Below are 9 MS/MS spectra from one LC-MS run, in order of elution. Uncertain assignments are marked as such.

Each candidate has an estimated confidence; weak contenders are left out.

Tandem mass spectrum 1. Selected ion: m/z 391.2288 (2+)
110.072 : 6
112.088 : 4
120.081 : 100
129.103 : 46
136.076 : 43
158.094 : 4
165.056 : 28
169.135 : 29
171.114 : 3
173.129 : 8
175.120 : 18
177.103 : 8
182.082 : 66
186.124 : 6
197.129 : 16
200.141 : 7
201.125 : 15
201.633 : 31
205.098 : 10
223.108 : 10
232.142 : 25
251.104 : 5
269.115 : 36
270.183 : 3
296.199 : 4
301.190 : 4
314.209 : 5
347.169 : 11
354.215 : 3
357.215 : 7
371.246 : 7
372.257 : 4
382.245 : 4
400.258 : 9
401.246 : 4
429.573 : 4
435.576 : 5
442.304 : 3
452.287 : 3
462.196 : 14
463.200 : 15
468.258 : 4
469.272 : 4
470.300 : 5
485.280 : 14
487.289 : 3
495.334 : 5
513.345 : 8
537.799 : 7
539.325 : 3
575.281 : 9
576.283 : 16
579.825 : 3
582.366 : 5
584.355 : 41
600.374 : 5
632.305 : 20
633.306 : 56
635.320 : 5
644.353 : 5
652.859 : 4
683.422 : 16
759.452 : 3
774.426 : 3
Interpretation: AKTVLSY, likely, 70%; or something else, long shot, 30%
Annotated peaks:
136.076: imm. Y
182.082: y1
200.141: b2
251.104: y2-H2O
269.115: y2
296.199: internal-TVL-H2O
301.190: b3
314.209: internal-TVL
382.245: b4-H2O
400.258: b4
442.304: internal-KTVL
495.334: b5-H2O
513.345: b5
582.366: b6-H2O
600.374: b6
Further peaks fit a co-eluting peptide: FGLDDGR, 2+, precursor 390.19. Ions: y1 175.120, b2 205.098, y2 232.142, y3 347.169, y4 462.196, y5 575.281, y6 632.305

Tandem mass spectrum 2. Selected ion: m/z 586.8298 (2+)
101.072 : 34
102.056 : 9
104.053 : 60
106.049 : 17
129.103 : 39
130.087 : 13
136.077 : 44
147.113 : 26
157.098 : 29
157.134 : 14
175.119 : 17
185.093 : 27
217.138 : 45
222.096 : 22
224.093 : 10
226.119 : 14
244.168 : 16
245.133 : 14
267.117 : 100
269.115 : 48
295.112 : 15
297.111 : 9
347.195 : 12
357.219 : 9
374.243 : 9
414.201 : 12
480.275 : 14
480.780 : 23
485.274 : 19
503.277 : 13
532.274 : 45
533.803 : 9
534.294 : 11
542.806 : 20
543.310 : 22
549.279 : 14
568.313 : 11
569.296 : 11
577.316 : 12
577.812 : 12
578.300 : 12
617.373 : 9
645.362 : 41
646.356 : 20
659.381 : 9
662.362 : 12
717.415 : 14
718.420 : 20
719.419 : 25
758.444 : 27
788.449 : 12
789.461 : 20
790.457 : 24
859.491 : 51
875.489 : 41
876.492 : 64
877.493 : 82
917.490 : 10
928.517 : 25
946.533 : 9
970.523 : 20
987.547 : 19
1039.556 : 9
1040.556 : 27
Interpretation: SPQTLLGQAEK selected as M+1, very likely, 90%
Mods: none
Annotated peaks:
101.072: imm. Q
102.056: imm. E
129.103: y1-H2O
130.087: y1-NH3
147.113: y1
157.098: a2
185.093: b2
347.195: y3
414.201: b4
485.274: y9-H2O²⁺
532.274: y5
533.803: y10-H2O²⁺
534.294: y10-NH3²⁺
542.806: y10²⁺
543.310: y10²⁺ iso1
577.316: precursor-H2O²⁺
577.812: precursor-NH3²⁺
645.362: y6
758.444: y7
859.491: y8
970.523: y9-NH3
987.547: y9
Further peaks fit a co-eluting peptide: MYSATLEQVK, 2+, precursor 585.30. Ions: b2 295.112, y3 374.243, y6 717.415, y7 788.449, y8 875.489

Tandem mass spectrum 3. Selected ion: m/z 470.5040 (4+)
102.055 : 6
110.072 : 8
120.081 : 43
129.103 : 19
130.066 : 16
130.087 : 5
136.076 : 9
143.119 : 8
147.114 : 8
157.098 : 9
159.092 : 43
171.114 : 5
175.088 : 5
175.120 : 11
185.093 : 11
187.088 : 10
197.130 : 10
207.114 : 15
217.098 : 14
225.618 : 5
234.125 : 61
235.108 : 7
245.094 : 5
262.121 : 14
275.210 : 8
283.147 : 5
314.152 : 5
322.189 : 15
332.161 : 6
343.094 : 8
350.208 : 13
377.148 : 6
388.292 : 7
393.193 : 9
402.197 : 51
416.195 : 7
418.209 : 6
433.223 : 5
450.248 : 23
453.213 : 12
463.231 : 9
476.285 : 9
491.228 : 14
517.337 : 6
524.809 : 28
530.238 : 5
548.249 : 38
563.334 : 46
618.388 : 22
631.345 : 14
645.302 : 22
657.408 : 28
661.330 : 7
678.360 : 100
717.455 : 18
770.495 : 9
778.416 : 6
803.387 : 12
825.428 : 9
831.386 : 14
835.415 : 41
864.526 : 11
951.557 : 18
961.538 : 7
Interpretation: no confident match

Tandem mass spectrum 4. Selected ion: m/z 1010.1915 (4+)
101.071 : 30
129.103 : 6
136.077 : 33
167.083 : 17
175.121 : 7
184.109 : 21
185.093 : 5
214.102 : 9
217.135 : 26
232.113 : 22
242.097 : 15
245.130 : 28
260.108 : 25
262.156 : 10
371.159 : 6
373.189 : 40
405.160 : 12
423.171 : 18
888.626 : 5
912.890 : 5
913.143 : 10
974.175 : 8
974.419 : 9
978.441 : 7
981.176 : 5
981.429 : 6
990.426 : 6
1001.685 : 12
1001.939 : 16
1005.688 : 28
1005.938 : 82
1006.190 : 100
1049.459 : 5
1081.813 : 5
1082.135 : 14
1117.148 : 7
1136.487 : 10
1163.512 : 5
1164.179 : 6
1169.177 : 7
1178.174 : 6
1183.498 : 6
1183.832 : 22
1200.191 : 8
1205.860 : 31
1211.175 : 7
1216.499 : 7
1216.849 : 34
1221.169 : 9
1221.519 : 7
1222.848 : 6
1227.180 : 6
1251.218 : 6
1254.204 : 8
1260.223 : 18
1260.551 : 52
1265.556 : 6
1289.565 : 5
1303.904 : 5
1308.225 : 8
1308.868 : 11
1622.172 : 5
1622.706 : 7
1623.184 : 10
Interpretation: no confident match

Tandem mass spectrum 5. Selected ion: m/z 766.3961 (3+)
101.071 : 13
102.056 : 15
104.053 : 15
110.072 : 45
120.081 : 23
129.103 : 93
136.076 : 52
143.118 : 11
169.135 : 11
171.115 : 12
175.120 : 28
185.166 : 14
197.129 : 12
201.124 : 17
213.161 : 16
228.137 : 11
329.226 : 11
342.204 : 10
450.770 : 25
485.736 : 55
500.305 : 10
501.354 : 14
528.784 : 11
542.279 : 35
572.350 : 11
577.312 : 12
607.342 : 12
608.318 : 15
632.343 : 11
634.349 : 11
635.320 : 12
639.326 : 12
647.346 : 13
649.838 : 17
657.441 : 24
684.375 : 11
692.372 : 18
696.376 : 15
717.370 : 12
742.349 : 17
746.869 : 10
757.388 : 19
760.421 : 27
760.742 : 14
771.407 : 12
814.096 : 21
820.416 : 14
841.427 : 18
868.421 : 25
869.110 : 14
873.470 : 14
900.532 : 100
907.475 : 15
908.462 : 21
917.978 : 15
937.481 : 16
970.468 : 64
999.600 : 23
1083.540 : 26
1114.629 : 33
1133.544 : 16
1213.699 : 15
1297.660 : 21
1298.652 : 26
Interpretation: not identified

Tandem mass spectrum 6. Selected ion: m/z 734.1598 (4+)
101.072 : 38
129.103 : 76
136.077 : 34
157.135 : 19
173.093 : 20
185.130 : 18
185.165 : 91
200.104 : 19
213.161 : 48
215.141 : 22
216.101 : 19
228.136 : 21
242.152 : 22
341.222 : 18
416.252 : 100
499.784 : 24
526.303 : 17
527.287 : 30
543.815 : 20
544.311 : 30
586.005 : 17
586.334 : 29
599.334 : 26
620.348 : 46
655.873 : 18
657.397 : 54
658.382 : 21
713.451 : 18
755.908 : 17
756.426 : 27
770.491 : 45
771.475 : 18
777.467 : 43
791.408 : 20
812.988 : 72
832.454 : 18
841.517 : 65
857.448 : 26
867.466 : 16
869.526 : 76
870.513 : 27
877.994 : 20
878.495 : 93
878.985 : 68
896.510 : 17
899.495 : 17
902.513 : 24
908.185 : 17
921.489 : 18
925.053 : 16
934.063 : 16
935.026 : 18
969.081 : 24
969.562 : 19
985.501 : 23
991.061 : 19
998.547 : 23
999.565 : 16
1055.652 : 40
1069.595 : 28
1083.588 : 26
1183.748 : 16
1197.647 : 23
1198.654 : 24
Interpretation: not identified
Part of the spectrum fits: LVQAKESLEAQLAEIQKTLALLQPTAK, 4+, precursor 734.43. Ions: b2 213.161, y4 416.252, y5 544.311, y6 657.397, b7 756.426, y8 841.517, b9 998.547, y10 1055.652, b10 1069.595, y11 1183.748, b11 1197.647

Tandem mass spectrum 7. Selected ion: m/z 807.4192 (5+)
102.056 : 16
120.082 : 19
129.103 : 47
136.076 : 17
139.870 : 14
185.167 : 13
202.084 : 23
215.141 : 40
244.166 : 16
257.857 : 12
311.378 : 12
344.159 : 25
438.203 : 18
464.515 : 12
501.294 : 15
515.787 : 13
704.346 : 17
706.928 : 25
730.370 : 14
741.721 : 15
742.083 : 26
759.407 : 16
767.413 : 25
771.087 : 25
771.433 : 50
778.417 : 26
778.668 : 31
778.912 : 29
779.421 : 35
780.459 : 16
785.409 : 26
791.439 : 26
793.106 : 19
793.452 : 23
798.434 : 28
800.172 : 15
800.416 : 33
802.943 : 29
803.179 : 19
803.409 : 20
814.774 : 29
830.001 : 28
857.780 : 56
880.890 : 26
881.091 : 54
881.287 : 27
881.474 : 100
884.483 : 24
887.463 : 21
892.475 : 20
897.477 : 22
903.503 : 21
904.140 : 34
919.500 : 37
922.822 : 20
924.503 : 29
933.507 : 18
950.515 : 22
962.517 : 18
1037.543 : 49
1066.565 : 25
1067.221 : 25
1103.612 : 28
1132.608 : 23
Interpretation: not identified

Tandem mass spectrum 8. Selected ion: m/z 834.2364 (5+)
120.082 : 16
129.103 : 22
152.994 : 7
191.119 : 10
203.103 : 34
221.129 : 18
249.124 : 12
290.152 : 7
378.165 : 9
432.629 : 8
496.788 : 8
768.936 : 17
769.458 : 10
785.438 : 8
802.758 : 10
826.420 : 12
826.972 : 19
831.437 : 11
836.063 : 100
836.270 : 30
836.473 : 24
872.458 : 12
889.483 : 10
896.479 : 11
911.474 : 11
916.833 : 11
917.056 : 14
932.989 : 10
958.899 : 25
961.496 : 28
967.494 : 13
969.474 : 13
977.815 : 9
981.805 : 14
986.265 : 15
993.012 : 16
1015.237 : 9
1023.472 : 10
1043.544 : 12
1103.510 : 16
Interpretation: no peptide assigned

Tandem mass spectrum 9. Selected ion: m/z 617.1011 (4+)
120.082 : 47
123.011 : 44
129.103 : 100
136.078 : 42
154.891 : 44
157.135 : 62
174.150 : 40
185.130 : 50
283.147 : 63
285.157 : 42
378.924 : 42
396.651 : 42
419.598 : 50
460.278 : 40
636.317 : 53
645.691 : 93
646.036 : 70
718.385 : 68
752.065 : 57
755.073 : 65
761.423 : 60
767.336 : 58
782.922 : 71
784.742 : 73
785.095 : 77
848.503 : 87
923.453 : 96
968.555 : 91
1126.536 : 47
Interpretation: no peptide assigned

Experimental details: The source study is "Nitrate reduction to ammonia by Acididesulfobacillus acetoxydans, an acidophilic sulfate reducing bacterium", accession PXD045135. Sample from Acididesulfobacillus acetoxydans. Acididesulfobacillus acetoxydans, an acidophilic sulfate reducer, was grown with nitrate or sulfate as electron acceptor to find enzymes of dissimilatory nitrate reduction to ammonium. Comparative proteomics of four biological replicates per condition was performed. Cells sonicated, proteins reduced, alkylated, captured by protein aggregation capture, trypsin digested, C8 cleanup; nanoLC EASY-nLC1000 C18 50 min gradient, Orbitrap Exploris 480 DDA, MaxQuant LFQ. Experimental condition: strain: DSM 29876; material: cells; medium: anoxic basal medium with glycerol and yeast extract; time: mid-exponential phase; treatment: sulfate as electron acceptor (20 mM sulfate). Peptides were generated by digestion with trypsin. Acquired on Orbitrap Exploris 480 with HCD.